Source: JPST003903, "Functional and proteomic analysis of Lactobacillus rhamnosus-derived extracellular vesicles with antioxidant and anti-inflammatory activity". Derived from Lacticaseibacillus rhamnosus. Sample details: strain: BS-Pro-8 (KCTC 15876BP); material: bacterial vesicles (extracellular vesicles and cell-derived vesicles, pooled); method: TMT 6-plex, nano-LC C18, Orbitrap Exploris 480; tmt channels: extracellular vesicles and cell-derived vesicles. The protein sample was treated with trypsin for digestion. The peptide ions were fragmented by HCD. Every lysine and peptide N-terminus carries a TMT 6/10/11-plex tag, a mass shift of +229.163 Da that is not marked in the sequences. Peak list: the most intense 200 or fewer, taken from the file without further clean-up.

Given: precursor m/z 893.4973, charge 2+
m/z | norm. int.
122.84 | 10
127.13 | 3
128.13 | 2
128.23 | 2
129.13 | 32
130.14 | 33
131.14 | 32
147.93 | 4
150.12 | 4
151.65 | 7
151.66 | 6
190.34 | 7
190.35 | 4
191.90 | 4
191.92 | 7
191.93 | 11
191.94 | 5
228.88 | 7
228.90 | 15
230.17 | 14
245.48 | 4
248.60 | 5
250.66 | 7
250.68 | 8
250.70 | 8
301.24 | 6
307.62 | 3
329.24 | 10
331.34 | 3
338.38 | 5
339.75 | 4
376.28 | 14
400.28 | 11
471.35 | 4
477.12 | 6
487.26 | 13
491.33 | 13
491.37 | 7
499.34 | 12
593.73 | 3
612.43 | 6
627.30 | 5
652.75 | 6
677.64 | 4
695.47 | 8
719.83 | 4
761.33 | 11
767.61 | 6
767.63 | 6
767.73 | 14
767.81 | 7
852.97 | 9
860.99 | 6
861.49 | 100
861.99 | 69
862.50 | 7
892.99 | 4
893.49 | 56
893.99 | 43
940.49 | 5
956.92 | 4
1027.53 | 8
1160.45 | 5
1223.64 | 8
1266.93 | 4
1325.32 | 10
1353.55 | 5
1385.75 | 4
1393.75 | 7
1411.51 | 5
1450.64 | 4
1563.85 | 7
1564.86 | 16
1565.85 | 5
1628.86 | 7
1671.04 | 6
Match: VAVLM(+15.99)STYNGEK [0.90]
Precursor mass error: +2.9 ppm; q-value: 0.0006; Source protein: WelI (welI, Q58Z39); Measured neutral mass: 1784.980 Da
Peak annotations:
| m/z | ion |
|---|---|
| 127.13 | tag reporter |
| 128.13 | tag reporter |
| 129.13 | tag reporter |
| 130.14 | tag reporter |
| 131.14 | tag reporter |
| 230.17 | intact tag |
| 301.24 | a1 |
| 329.24 | b1 |
| 376.28 | y1 |
| 400.28 | b2 |
| 471.35 | a3 |
| 499.34 | b3 |
| 612.43 | b4 |
| 695.47 | b5-64 |
| 861.49 | parent-64(2+) |
| 861.99 | parent-64(2+) isotope |
| 862.50 | parent-64(2+) 2nd isotope |
| 893.49 | parent(2+) |
| 893.99 | parent(2+) isotope |
| 940.49 | y6 |
| 1027.53 | y7 |
| 1223.64 | y9-64 |
| 1393.75 | y11-64 |